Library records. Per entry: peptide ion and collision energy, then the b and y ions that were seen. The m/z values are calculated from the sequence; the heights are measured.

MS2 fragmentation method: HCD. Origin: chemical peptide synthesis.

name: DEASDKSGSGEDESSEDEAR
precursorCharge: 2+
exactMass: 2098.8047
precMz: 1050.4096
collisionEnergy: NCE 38
mz_array: [245.077, 375.199, 1454.551, 922.375, 1367.519, 246.156, 316.114, 793.332, 1223.466, 791.827, 1037.402, 175.119, 733.300, 1310.498, 490.226, 706.300, 928.375, 403.146, 619.268, 892.856, 518.173, 1166.444, 849.340, 992.896, 1582.646, 790.321, 1178.444, 877.353, 646.268, 934.375, 1697.673, 1063.417]
intensity_array: [1000, 568, 544, 537, 484, 452, 447, 382, 322, 289, 288, 251, 211, 187, 183, 180, 101, 96, 92, 80, 80, 79, 73, 60, 50, 44, 42, 33, 19, 17, 16, 12]
ann: ["b2", "y3", "y14", "y8", "y13", "y2", "b3", "y7", "y11", "y15++", "y9", "y1", "b7", "y12", "y4", "y6", "y18++", "b4", "y5", "y17++", "b5", "y10", "y16++", "y19++", "y15", "b8", "b12", "b9", "b6", "b10", "y16", "b11"]

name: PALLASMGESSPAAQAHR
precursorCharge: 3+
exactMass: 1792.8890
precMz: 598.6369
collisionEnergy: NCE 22
mz_array: [700.323, 813.407, 664.804, 375.704, 750.401, 756.865, 282.181, 621.288, 169.097, 848.925, 395.265, 555.768, 582.311, 466.302, 462.736, 175.119, 419.220]
intensity_array: [1000, 739, 696, 579, 502, 445, 373, 355, 312, 285, 260, 259, 248, 123, 115, 110, 89]
ann: ["y14++", "y16++", "y13++", "y7++", "y7", "y15++", "b3", "y12++", "b2", "y17++", "b4", "y11++", "y5", "b5", "y9++", "y1", "y8++"]

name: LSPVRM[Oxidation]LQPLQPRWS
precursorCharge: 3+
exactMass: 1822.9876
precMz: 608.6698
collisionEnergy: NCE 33
mz_array: [883.478, 545.283, 812.443, 673.342, 201.123, 813.465, 442.243, 786.426, 941.524, 855.959, 714.382, 106.050, 471.266, 763.917, 700.381, 448.230, 292.129, 506.272, 273.145, 519.792, 407.236]
intensity_array: [1000, 501, 457, 361, 314, 182, 161, 139, 118, 103, 88, 62, 62, 55, 51, 33, 32, 25, 23, 22, 21]
ann: ["y7", "y4", "y13++", "y5", "b2", "b7", "y7++", "y6", "b8", "y14++", "y11++", "y1", "b8++", "y12++", "b6", "y3", "y2", "y8++", "y4++", "b9++", "b7++"]

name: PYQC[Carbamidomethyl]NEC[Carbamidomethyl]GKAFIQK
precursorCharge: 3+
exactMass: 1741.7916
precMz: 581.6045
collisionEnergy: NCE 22
mz_array: [741.845, 823.377, 677.816, 261.123, 389.182, 147.113, 476.258, 798.850, 606.361, 734.821, 597.800, 792.298, 275.171, 791.477, 604.745, 535.324, 388.255, 663.255, 540.779, 396.242, 951.508, 1009.350, 952.329, 367.732]
intensity_array: [1000, 604, 415, 377, 176, 168, 148, 123, 108, 99, 96, 75, 67, 60, 54, 46, 36, 34, 29, 22, 21, 19, 19, 15]
ann: ["y12++", "y13++", "y11++", "b2", "b3", "y1", "y8++", "b13++", "y5", "b12++", "y10++", "b6", "y2", "y7", "b10++", "y4", "y3", "b5", "y9++", "y7++", "y8", "b8", "b7", "y6++"]

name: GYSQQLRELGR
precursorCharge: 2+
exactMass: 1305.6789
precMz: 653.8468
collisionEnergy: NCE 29
mz_array: [345.224, 962.469, 175.119, 1132.575, 221.092, 232.140, 543.804, 474.267, 833.426, 500.288, 308.124]
intensity_array: [1000, 801, 740, 623, 426, 347, 345, 299, 132, 127, 80]
ann: ["y3", "b8", "y1", "b10", "b2", "y2", "y9++", "y4", "b7", "y8++", "b3"]

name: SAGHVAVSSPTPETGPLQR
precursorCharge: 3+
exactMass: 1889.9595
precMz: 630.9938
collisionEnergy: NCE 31
mz_array: [449.243, 897.479, 671.383, 622.331, 570.336, 796.395, 800.426, 523.262, 452.225, 994.495, 513.314, 709.363, 353.157, 175.119, 998.527, 497.751, 548.293, 257.161, 159.076, 1095.579, 303.178, 499.767, 447.227, 311.669, 398.701, 216.098, 336.195]
intensity_array: [1000, 878, 499, 354, 272, 267, 224, 207, 206, 190, 140, 120, 119, 79, 60, 59, 47, 43, 41, 35, 21, 19, 18, 16, 14, 13, 12]
ann: ["y8++", "y8", "y6", "b7", "y5", "b9", "y7", "b6", "b5", "b11", "y4", "b8", "b4", "y1", "y9", "b11++", "y10++", "y4++", "b2", "y10", "y2", "y9++", "b10++", "b7++", "b9++", "b3", "y6++"]

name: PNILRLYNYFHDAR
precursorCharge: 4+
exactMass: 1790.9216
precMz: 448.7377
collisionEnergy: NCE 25
mz_array: [565.630, 527.616, 498.242, 489.921, 361.183, 246.156, 249.625, 212.103, 492.785, 734.378, 574.317, 452.227, 516.265, 461.712, 984.562, 543.244, 323.159, 477.923, 594.372, 175.119, 404.690, 325.187, 1147.626]
intensity_array: [1000, 462, 306, 193, 181, 172, 146, 138, 128, 96, 80, 64, 56, 52, 38, 31, 31, 30, 25, 22, 21, 19, 17]
ann: ["y13+++", "y12+++", "y4", "y11+++", "y3", "y2", "y4++", "b2", "b8++", "y11++", "b9++", "y10+++", "b12+++", "y7++", "b8", "y8++", "y5++", "b11+++", "b5", "y1", "y6++", "b3", "b9"]

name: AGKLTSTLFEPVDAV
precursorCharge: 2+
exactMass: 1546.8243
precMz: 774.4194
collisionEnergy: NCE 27
mz_array: [500.271, 1048.567, 919.525, 189.123, 772.456, 304.150, 471.293, 680.361, 1244.688, 629.314, 573.314, 370.245, 118.086, 715.880, 1359.715, 524.787, 558.325, 257.161, 776.383, 889.467, 403.219, 622.848, 460.266, 1430.753, 990.514, 1077.546, 386.732, 1145.620, 129.066]
intensity_array: [1000, 645, 214, 196, 191, 152, 151, 145, 142, 136, 95, 86, 78, 74, 70, 64, 63, 43, 32, 31, 30, 30, 26, 20, 13, 10, 10, 7, 3]
ann: ["y5", "b10", "b9", "y2", "b8", "y3", "b5", "b13++", "b12", "y6", "b11++", "b4", "y1", "b14++", "b13", "b10++", "b6", "b3", "y7", "y8", "y4", "b12++", "b9++", "b14", "y9", "y10", "b8++", "b11", "b2"]

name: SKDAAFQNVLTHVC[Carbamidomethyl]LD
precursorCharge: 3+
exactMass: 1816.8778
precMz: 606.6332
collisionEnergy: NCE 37
mz_array: [473.235, 134.045, 620.304, 857.419, 862.405, 216.134, 247.129, 331.161, 643.287, 748.362, 402.198, 744.334, 656.836, 706.370, 956.487, 310.656, 431.706, 1070.530, 961.474, 1175.605, 506.228, 374.685, 1074.558, 481.241, 786.385, 166.084]
intensity_array: [1000, 707, 593, 488, 485, 483, 467, 380, 354, 345, 294, 294, 132, 117, 110, 104, 103, 103, 102, 92, 78, 63, 61, 34, 31, 20]
ann: ["b5", "y1", "b6", "y7", "b8", "b2", "y2", "b3", "y5", "b7", "b4", "y6", "b12++", "b13++", "y8", "b6++", "b8++", "y9", "b9", "b11", "y4", "b7++", "b10", "b9++", "b14++", "b3++"]

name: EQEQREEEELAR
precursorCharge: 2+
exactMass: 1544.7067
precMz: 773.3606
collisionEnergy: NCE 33
mz_array: [708.839, 175.119, 580.289, 359.240, 1187.481, 488.283, 1371.602, 617.325, 875.411, 746.368, 1058.438, 258.108, 246.156]
intensity_array: [1000, 966, 747, 489, 434, 389, 379, 353, 319, 313, 252, 184, 161]
ann: ["y11++", "y1", "y9++", "y3", "b9", "y4", "b11", "y5", "y7", "y6", "b8", "b2", "y2"]

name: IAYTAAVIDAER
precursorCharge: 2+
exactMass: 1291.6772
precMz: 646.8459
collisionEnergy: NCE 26
mz_array: [185.128, 773.415, 603.310, 844.452, 945.500, 702.378, 1108.563, 348.192, 490.226, 449.239, 554.785, 375.199, 520.277, 1179.600, 591.314, 175.119, 690.382, 304.162, 473.254, 422.730, 803.466, 351.693, 387.211, 590.304, 918.493, 989.530]
intensity_array: [1000, 901, 708, 681, 594, 568, 437, 417, 375, 260, 252, 246, 168, 165, 142, 103, 82, 59, 38, 26, 14, 13, 9, 7, 4, 2]
ann: ["b2", "y7", "y5", "y8", "y9", "y6", "y10", "b3", "y4", "b4", "y10++", "y3", "b5", "y11", "b6", "y1", "b7", "y2", "y9++", "y8++", "b8", "y6++", "y7++", "y11++", "b9", "b10"]

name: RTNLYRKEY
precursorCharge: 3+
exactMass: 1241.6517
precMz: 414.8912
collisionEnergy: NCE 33
mz_array: [466.775, 372.199, 182.081, 531.296, 758.383, 402.727, 485.283, 595.320, 258.156, 648.346, 439.219, 871.467, 436.237, 804.448, 493.259, 543.783, 379.695, 985.510, 1086.558]
intensity_array: [1000, 978, 496, 459, 369, 333, 317, 296, 178, 141, 61, 50, 36, 30, 29, 27, 23, 22, 14]
ann: ["b7++", "b3", "y1", "b8++", "y5", "b6++", "b4", "y4", "b2", "b5", "y3", "y6", "y6++", "b6", "y7++", "y8++", "y5++", "y7", "y8"]

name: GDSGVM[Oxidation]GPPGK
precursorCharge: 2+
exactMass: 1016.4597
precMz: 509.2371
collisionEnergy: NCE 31
mz_array: [602.297, 455.261, 758.387, 398.240, 301.187, 845.419, 701.365, 204.134, 423.213, 173.056, 260.088, 147.113, 351.186, 317.109, 416.178, 379.697, 301.652]
intensity_array: [1000, 764, 459, 399, 374, 293, 288, 227, 216, 187, 149, 143, 132, 108, 65, 61, 50]
ann: ["y6", "y5", "y8", "y4", "y3", "y9", "y7", "y2", "y9++", "b2", "b3", "y1", "y7++", "b4", "b5", "y8++", "y6++"]